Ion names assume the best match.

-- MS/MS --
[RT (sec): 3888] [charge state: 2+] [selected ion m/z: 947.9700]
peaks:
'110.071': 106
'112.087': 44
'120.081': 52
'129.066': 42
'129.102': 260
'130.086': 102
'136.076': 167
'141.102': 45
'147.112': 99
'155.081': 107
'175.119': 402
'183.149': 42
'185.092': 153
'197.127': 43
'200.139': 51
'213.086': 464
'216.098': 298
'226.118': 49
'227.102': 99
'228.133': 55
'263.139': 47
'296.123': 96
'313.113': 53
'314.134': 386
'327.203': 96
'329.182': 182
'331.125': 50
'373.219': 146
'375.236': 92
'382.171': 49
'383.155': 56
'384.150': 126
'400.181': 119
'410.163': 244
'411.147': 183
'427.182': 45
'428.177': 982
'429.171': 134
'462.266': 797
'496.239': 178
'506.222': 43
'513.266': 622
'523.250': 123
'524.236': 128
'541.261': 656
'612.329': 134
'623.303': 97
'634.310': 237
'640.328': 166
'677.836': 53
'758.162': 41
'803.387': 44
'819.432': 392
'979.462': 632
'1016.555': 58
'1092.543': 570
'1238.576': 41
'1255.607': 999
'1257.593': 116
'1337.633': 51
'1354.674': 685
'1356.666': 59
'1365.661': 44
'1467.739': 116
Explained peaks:
- 112.087: imm. R-NH3
- 136.076: imm. Y
- 175.119: y1
- 185.092: a2
- 200.139: internal-NI-CO
- 213.086: b2
- 216.098: internal-TN
- 228.133: internal-NI
- 263.139: internal-VY
- 296.123: b3-H2O
- 313.113: internal-DTN-H2O
- 314.134: b3
- 327.203: internal-NIV
- 329.182: internal-TNI
- 331.125: internal-DTN
- 375.236: y3
- 400.181: a4
- 410.163: b4-H2O
- 411.147: b4-NH3
- 428.177: b4
- 462.266: y4
- 513.266: a5
- 523.250: b5-H2O
- 524.236: b5-NH3
- 541.261: b5
- 612.329: a6
- 623.303: b6-NH3
- 634.310: y6
- 640.328: b6
- 677.836: y12++
- 803.387: b7
- 819.432: y8
- 979.462: y9
- 1092.543: y10
- 1238.576: y11-NH3
- 1255.607: y11
- 1337.633: y12-NH3
- 1354.674: y12
Top candidate: PDTNIVYLC(cam)GKGDSSIR
Estimated confidence: firm, 98%
Close rivals: nothing close
Formula: C80H131N23O28S | Mass error: -0.0 ppm | Explained intensity: 82% | Cleavages seen: 12 of 16 | Source protein: Coronin-1A (CORO1A, P31146) | Protein's organism: Homo sapiens

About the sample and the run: Species of origin: Homo sapiens. Sample conditions: material: peripheral blood mononuclear cells; treatment: inflammatory stimulation plus dexamethasone; extract: nuclear proteins; method: Q Exactive LC-MS/MS. Frag. method: HCD.